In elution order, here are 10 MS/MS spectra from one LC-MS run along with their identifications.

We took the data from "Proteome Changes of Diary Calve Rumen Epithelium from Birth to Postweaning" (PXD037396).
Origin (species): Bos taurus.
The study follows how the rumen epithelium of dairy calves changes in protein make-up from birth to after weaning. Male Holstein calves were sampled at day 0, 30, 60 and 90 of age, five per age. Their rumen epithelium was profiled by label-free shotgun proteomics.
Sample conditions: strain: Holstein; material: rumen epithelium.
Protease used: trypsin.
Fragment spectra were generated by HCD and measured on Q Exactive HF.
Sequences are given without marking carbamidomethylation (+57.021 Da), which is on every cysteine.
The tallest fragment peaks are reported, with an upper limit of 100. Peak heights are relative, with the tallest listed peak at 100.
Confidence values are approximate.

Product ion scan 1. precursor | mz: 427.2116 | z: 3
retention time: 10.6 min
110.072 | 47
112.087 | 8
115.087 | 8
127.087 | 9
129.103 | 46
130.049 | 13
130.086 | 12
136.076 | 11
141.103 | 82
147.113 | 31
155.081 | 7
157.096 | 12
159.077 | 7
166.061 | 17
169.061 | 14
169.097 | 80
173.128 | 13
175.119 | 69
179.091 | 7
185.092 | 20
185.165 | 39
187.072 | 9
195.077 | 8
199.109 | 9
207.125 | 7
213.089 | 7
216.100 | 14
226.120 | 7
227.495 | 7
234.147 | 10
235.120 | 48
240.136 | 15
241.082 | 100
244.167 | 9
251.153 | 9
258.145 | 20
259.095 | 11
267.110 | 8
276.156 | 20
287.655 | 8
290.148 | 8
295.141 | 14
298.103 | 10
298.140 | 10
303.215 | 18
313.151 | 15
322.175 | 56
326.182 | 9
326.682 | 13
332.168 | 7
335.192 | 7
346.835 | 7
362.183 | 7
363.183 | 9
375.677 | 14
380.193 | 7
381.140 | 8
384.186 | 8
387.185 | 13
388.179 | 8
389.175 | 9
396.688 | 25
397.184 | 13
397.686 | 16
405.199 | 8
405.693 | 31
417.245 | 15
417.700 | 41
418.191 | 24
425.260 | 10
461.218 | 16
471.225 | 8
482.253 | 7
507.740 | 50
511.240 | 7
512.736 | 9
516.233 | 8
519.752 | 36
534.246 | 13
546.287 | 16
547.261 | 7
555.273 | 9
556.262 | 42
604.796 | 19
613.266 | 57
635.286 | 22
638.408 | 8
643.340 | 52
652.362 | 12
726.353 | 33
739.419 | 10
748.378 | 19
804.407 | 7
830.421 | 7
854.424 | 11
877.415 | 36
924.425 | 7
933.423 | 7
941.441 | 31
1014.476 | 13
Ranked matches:
1) APPHELTEEEK 0.99
Assigned peaks: 141.103 (a2+) | 169.097 (b2+) | 507.740 (y8++) | 110.072 (Imm-H) | 129.103 (y1-H2O+) | 556.262 (y9++) | 877.415 (y7+) | 147.113 (y1+) | 635.286 (y5+) | 276.156 (y2+) | 258.145 (y2-H2O+) | 748.378 (y6+) | 604.796 (y10++) | 461.218 (int PPHE) | 387.185 (y3-H2O+) | 534.246 (y4+) | 1014.476 (y8+) | 130.086 (y1-NH3+) | 405.199 (y3+) | 516.233 (y4-H2O+) | 380.193 (int HEL) | 547.261 (y9-H2O++) | 362.183 (int HEL-H2O)
Another precursor seems to contribute: APAPSQLGEHDR/3 at m/z 426.55, with 175.119 (y1+) | 240.136 (b3+) | 290.148 (y2+) | 613.266 (y5+) | 726.353 (y6+) | 941.441 (y8+)

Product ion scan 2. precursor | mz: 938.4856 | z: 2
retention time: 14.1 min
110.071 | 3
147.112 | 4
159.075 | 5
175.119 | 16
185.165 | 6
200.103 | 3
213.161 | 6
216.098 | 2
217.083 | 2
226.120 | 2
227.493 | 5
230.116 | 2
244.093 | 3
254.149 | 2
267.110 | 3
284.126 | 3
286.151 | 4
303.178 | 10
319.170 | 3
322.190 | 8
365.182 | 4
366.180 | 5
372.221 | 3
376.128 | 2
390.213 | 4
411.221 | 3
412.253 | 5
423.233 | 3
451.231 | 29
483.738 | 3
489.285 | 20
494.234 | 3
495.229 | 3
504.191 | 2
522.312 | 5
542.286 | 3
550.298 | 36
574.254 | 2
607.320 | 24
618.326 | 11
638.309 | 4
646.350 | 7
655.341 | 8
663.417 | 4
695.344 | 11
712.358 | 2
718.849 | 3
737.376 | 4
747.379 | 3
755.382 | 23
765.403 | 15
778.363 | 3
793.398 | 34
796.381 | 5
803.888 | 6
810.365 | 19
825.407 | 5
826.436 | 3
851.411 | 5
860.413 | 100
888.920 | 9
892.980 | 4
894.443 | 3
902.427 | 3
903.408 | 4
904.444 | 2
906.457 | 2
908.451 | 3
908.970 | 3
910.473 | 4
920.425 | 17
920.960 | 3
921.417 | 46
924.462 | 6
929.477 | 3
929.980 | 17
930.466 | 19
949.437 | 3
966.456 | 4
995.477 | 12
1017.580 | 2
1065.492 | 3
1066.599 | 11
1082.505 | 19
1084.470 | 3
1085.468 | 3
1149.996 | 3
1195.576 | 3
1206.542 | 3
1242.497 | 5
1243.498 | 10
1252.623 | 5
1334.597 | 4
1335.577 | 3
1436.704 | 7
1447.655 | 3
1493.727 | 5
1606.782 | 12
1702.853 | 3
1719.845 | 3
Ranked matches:
1) LVAQIQQERPPCHSGR 0.90
Assigned peaks: 810.365 (y7+) | 929.980 (parent-NH3++) | 175.119 (y1+) | 1066.599 (b9+) | 185.165 (a2+) | 213.161 (b2+) | 412.253 (b4+) | 851.411 (b15++) | 966.456 (y8+) | 1334.597 (y11-NH3+) | 949.437 (y8-NH3+) | 110.071 (Imm-H) | 929.477 (parent-H2O++) | 1206.542 (y10-NH3+) | 319.170 (y3+) | 483.738 (y8++)

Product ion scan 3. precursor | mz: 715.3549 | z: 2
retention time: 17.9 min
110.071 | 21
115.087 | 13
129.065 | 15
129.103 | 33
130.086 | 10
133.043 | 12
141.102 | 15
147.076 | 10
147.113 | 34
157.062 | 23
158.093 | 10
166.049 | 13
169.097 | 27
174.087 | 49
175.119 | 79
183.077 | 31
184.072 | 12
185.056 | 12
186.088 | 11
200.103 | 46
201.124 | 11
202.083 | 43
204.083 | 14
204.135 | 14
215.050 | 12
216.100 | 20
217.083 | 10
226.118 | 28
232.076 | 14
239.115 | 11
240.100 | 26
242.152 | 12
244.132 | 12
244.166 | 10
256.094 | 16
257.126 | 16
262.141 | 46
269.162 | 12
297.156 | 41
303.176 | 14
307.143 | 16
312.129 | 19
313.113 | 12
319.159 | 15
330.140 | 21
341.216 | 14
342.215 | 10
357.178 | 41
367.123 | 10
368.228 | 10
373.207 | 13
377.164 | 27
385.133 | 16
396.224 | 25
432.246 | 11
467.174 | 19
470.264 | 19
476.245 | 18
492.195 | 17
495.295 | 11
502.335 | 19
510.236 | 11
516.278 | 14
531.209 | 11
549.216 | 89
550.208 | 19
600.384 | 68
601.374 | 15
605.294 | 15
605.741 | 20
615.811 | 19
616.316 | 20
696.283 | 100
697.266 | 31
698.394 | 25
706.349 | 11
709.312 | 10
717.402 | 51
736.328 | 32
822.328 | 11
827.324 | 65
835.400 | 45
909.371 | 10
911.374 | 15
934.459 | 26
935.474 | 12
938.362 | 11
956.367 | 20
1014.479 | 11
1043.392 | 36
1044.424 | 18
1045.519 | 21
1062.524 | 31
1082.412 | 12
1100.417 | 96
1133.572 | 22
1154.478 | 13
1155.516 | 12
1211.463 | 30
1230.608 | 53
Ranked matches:
1) AQPAGAVVMEGSNAK 0.99
Assigned peaks: 1230.608 (y13+) | 200.103 (b2+) | 835.400 (y8+) | 297.156 (b3+) | 147.113 (y1+) | 129.103 (y1-H2O+) | 736.328 (y7+) | 1062.524 (y11+) | 183.077 (b2-NH3+) | 226.118 (int PAG) | 934.459 (y9+) | 396.224 (int PAGAV) | 1133.572 (y12+) | 616.316 (y13++ 13C) | 615.811 (y13++) | 476.245 (y5+) | 605.294 (y6+) | 269.162 (a3+) | 201.124 (y2-NH3+) | 495.295 (int PAGAVV) | 706.349 (parent-H2O++) | 130.086 (y1-NH3+)
Another precursor seems to contribute: NSQGSEMFGDDDK/2 at m/z 715.28, with 202.083 (b2+) | 262.141 (y2+) | 330.140 (b3+) | 377.164 (y3+) | 492.195 (y4+) | 549.216 (y5+) | 696.283 (y6+) | 827.324 (y7+) | 938.362 (b9+) | 956.367 (y8+) | 1100.417 (y10+)

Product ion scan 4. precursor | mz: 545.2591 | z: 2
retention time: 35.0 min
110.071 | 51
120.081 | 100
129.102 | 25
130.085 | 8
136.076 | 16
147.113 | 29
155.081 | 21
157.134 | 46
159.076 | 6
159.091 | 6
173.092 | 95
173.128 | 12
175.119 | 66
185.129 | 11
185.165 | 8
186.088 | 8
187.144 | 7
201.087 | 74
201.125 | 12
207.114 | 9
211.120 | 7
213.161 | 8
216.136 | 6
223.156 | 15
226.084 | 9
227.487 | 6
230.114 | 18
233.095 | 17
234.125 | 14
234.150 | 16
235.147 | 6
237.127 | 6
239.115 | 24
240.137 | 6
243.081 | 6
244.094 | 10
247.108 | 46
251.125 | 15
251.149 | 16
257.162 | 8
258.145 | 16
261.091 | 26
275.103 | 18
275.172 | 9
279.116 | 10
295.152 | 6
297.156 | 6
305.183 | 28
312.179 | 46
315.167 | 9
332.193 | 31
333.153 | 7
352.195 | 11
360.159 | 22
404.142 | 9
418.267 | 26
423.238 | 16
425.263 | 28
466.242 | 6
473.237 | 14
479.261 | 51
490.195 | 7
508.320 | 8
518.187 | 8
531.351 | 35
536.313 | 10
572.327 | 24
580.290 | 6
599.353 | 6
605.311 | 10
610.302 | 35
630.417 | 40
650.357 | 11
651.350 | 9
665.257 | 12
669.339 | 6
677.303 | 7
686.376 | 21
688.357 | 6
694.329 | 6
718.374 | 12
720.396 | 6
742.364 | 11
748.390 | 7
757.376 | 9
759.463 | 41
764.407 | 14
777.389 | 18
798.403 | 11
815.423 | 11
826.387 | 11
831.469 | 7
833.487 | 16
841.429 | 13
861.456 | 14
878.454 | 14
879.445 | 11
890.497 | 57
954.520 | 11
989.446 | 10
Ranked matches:
1) [Gln->pyro-Glu]-QYENFIHR 0.99
Assigned peaks: 120.081 (Imm-F) | 175.119 (y1+) | 110.071 (Imm-H) | 312.179 (y2+) | 247.108 (a2+) | 425.263 (y3+) | 572.327 (y4+) | 686.376 (y5+) | 275.103 (b2+) | 136.076 (Imm-Y) | 665.257 (b5+) | 815.423 (y6+) | 798.403 (y6-NH3+) | 404.142 (b3+) | 518.187 (b4+) | 490.195 (a4+) | 295.152 (y2-NH3+) | 669.339 (y5-NH3+)
Another precursor seems to contribute: AITHLNNNFMFGQK/3 at m/z 545.61, with 147.113 (y1+) | 185.129 (b2+) | 275.172 (y2+) | 332.193 (y3+) | 423.238 (b4+) | 479.261 (y4+) | 610.302 (y5+) | 757.376 (y6+) | 764.407 (b7+) | 878.454 (b8+)

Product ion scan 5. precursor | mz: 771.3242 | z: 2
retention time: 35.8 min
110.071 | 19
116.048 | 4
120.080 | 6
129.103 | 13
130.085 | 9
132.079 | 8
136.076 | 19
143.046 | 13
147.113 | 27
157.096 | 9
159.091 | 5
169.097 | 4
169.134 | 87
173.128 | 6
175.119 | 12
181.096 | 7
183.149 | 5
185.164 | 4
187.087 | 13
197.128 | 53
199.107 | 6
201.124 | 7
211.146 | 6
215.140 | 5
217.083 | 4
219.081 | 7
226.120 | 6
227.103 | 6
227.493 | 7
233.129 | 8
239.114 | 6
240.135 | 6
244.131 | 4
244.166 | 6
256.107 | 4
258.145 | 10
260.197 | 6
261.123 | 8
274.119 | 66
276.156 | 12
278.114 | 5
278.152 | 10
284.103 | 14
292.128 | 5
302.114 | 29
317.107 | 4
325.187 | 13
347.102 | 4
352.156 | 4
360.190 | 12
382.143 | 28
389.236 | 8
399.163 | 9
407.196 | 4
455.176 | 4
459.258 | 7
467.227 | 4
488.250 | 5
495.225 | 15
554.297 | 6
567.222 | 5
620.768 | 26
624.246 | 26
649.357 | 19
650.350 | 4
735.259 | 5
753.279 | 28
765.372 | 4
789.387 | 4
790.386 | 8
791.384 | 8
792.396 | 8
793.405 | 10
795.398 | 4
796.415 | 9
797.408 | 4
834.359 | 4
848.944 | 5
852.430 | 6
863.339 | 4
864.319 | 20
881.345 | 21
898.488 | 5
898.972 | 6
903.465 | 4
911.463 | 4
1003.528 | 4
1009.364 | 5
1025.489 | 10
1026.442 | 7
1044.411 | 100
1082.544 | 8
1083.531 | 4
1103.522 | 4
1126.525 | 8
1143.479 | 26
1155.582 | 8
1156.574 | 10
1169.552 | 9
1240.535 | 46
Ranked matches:
1) DWPVYQEGCMEK 0.99
Assigned peaks: 1044.411 (y8+) | 169.134 (int PV-CO) | 274.119 (a2+) | 197.128 (int PV) | 1240.535 (y10+) | 302.114 (b2+) | 753.279 (y6+) | 147.113 (y1+) | 624.246 (y5+) | 1143.479 (y9+) | 620.768 (y10++) | 881.345 (y7+) | 864.319 (y7-NH3+) | 136.076 (Imm-Y) | 284.103 (b2-H2O+) | 129.103 (y1-H2O+) | 276.156 (y2+) | 360.190 (int PVY) | 258.145 (y2-H2O+) | 130.085 (y1-NH3+) | 399.163 (b3+) | 488.250 (int PVYQ) | 292.128 (int YQ) | 159.091 (Imm-W) | 567.222 (y4+) | 863.339 (y7-H2O+) | 407.196 (y3+) | 347.102 (int EGC)

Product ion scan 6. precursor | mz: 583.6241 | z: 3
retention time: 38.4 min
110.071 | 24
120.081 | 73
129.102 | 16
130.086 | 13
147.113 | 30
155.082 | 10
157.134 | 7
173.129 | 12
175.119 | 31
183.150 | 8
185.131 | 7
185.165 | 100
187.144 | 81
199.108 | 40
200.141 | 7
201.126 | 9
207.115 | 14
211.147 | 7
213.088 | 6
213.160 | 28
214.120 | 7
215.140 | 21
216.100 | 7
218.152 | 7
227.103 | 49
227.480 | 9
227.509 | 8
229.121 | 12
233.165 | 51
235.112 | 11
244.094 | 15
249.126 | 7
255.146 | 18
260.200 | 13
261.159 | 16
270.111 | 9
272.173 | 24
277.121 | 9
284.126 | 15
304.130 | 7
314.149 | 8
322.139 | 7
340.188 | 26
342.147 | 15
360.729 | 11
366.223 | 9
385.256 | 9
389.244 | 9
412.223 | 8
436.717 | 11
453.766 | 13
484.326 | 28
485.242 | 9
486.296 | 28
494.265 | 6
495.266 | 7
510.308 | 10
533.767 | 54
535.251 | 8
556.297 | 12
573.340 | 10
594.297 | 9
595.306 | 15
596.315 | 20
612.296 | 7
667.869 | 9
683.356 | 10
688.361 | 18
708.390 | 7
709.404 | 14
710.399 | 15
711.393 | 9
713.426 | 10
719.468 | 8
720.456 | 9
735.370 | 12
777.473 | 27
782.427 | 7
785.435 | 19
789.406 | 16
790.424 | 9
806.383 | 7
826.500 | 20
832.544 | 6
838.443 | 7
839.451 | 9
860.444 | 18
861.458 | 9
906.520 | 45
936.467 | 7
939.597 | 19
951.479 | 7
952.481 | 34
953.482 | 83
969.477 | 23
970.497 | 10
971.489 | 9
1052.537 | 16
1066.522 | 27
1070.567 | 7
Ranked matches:
1) TLSFSFPPHTVSGSER 0.90
Assigned peaks: 187.144 (a2+) | 120.081 (Imm-F) | 533.767 (y10++) | 175.119 (y1+) | 1066.522 (y10+) | 110.071 (Imm-H) | 969.477 (y9+) | 215.140 (b2+) | 735.370 (y7+) | 436.717 (y8++) | 485.242 (y9++) | 535.251 (y5+) | 304.130 (int SFS-H2O) | 951.479 (y9-H2O+) | 322.139 (int SFS) | 216.100 (y4-NH3++)

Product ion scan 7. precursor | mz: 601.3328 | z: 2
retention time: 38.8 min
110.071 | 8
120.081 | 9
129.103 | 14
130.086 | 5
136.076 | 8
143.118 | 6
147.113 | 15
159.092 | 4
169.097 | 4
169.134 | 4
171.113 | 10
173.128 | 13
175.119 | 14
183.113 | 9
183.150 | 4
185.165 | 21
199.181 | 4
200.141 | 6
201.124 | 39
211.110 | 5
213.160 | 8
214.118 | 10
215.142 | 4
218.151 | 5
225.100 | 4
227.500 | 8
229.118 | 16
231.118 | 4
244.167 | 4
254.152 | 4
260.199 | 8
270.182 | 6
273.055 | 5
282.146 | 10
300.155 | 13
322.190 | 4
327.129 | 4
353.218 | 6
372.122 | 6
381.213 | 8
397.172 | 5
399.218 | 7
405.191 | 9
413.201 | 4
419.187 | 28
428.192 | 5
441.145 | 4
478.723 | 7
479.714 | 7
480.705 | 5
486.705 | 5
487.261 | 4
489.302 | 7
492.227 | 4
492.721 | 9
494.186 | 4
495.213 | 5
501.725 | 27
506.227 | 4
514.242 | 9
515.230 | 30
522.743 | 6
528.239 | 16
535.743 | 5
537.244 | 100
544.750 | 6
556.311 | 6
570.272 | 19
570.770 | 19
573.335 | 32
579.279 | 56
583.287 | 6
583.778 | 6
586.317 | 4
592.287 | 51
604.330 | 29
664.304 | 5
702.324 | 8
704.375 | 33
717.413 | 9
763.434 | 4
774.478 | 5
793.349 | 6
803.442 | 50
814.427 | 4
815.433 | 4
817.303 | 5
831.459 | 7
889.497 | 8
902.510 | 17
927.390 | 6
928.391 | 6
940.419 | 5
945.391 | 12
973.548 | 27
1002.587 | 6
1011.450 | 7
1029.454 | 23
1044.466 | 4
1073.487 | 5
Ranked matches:
1) EVAVVMPTLSR 0.99
Assigned peaks: 803.442 (y7+) | 201.124 (a2+) | 704.375 (y6+) | 573.335 (y5+) | 973.548 (y9+) | 902.510 (y8+) | 229.118 (b2+) | 175.119 (y1+) | 300.155 (b3+) | 282.146 (b3-H2O+) | 381.213 (b4-H2O+) | 270.182 (int VAV) | 556.311 (y5-NH3+) | 211.110 (b2-H2O+)

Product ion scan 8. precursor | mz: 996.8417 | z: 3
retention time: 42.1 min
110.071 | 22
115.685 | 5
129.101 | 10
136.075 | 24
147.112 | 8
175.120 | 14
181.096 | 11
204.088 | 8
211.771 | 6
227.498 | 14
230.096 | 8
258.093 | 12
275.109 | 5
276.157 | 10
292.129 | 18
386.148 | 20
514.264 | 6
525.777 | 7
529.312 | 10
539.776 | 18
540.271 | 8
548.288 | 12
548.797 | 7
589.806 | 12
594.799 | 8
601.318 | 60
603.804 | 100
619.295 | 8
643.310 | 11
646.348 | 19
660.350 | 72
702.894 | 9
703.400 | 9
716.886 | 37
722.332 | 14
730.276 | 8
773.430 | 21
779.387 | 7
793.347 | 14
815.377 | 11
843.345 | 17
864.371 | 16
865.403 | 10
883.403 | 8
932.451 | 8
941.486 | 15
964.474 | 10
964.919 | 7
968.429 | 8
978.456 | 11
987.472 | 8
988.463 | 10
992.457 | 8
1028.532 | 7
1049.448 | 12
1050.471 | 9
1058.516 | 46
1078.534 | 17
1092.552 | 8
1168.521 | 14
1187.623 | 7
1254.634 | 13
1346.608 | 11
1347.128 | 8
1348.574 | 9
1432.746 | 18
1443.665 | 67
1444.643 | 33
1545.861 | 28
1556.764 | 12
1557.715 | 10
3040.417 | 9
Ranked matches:
1) YQIHTGLQHQIILPCQPSCIPLDEK 0.99
Assigned peaks: 603.804 (b10++) | 660.350 (b11++) | 1443.665 (y12+) | 601.318 (y5+) | 1058.516 (y9+) | 716.886 (b12++) | 1545.861 (b13+) | 136.075 (Imm-Y) | 110.071 (Imm-H) | 773.430 (b13++) | 386.148 (int PCQ) | 292.129 (b2+) | 539.776 (b9++) | 1432.746 (b12+) | 1078.534 (b9+) | 941.486 (b8+) | 722.332 (y12++) | 258.093 (int PC) | 1556.764 (y13+) | 1346.608 (y11+) | 643.310 (b5+) | 276.157 (y2+) | 129.101 (y1-H2O+) | 230.096 (int PC-CO) | 147.112 (y1+) | 594.799 (b10-H2O++)

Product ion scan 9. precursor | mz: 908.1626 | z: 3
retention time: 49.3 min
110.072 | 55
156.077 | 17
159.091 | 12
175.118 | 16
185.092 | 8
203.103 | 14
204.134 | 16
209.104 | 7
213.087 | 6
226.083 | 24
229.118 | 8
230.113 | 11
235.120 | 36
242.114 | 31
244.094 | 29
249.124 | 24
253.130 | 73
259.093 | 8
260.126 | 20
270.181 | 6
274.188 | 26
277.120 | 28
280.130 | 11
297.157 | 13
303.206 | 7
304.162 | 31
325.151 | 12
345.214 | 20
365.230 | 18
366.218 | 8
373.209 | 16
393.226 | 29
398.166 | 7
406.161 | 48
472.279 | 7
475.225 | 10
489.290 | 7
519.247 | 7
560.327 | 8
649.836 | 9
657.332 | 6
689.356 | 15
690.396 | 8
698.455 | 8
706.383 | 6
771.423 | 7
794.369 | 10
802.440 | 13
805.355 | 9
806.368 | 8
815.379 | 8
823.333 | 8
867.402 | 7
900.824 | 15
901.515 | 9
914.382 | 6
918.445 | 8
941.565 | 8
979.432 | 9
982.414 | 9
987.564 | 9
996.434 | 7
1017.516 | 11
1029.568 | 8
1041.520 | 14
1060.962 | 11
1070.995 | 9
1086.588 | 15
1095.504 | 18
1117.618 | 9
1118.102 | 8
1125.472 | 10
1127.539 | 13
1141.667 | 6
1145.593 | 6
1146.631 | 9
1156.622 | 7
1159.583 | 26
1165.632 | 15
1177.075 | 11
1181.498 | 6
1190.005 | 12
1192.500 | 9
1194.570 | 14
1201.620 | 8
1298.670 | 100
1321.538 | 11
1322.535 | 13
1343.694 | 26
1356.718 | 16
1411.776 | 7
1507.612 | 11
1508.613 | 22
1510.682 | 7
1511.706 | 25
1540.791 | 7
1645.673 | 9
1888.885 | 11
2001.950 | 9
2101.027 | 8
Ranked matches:
1) AAIHPPALAVLSHTPDGATQTIAWVGK 0.90
Assigned peaks: 110.072 (Imm-H) | 393.226 (b4+) | 1343.694 (y13+) | 365.230 (a4+) | 204.134 (y2+) | 1165.632 (y23++) | 159.091 (Imm-W) | 1117.618 (b23++) | 560.327 (y5+) | 690.396 (b14++) | 1201.620 (b24-H2O++) | 941.565 (b10+) | 303.206 (y3+) | 1156.622 (y23-H2O++) | 489.290 (y4+) | 1141.667 (b12+)

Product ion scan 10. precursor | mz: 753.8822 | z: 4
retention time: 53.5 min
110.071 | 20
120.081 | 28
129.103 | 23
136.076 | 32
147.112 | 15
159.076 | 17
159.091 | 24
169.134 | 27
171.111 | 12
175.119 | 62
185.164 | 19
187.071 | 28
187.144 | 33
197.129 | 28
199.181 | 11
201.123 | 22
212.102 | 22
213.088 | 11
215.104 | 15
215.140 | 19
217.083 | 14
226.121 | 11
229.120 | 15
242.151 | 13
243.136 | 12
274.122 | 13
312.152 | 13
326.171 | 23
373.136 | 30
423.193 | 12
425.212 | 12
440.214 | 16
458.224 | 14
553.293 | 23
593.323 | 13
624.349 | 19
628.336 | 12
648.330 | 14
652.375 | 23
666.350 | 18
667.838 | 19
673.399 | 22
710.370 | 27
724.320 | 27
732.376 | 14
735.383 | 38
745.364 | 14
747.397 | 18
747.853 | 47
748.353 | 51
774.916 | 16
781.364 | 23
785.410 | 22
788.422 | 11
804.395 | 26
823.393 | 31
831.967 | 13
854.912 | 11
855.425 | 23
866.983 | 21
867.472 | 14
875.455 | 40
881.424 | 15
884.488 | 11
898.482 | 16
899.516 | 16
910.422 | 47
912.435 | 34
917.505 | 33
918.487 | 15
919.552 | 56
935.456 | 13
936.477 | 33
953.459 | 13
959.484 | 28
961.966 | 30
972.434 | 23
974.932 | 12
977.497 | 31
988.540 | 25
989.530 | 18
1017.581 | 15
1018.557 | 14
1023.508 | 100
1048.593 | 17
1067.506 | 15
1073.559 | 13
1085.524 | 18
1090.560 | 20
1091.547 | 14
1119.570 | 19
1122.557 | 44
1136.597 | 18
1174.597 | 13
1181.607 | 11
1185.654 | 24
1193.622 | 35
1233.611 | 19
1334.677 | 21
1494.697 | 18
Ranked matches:
1) VKEYQVETIVDTLCTNMLSDKEQLR 0.99
Assigned peaks: 175.119 (y1+) | 748.353 (y12++ 13C) | 747.853 (y12++) | 875.455 (y7+) | 912.435 (y15++) | 136.076 (Imm-Y) | 823.393 (b21+++) | 977.497 (b8+) | 961.966 (y16++) | 959.484 (b8-H2O+) | 804.395 (y13++) | 988.540 (y8+) | 673.399 (y5+) | 1334.677 (y11+) | 1090.560 (b9+) | 1233.611 (y10+) | 667.838 (y11++) | 1119.570 (y9+) | 1494.697 (y12+) | 747.397 (b6+) | 881.424 (b15-H2O++) | 648.330 (b5+) | 458.224 (int QVET) | 1174.597 (y20-NH3++) | 953.459 (y16-NH3++) | 1073.559 (b9-NH3+) | 854.912 (y14++) | 788.422 (y6+)